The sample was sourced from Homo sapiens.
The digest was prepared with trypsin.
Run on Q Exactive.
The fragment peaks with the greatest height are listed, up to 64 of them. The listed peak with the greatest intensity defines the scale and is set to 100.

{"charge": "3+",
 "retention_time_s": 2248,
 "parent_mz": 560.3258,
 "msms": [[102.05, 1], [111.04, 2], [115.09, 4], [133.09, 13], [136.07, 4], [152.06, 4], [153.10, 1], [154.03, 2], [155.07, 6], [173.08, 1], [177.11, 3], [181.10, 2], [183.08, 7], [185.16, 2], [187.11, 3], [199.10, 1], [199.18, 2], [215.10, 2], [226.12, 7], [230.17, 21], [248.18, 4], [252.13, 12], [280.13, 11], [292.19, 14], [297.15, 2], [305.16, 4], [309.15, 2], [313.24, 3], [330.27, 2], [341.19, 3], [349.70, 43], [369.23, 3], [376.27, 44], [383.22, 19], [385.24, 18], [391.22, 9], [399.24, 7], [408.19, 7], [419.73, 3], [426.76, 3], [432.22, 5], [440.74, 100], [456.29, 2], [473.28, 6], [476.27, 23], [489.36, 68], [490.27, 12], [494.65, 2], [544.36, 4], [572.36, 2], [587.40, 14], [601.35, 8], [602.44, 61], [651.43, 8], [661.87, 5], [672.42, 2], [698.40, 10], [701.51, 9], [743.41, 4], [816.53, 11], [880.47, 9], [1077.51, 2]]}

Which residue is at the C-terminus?
Lysine, i.e. K.

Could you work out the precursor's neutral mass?
1677.956 Da. Working: subtract the proton mass 1.00728 from the m/z, then multiply by 3.

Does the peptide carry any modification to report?
Yes. Modification entry: acetylation on the N-terminus, phosphorylation on T2, a TMT 6/10/11-plex tag on K5 and a TMT 6/10/11-plex tag on K10.

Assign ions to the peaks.
y1 = 376.27, y2 = 489.36, y3 = 602.44, y4 = 701.51, y5 = 816.53, y6^2 = 587.40, y7^2 = 651.43, b7 = 1077.51, b2-98 = 183.08, b3-98 = 280.13, b4-98 = 408.19, b5-98^2 = 383.22, b6-98 = 880.47, b6-98^2 = 440.74, b7-98^2 = 490.27, DV-28 internal = 187.11, DV internal = 215.10, PQ internal = 226.12, K[TMT6plex]DV internal = 572.36, QK[TMT6plex]D internal = 601.35, PQK[TMT6plex]D internal = 698.40, tag ion = 230.17

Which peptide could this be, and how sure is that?
[Acetyl]-GT[Phospho]PQK[TMT6plex]DVIIK[TMT6plex]
Assignment confidence: 99%

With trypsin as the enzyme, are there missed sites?
Missed cleavages: 1; C-terminal to K5.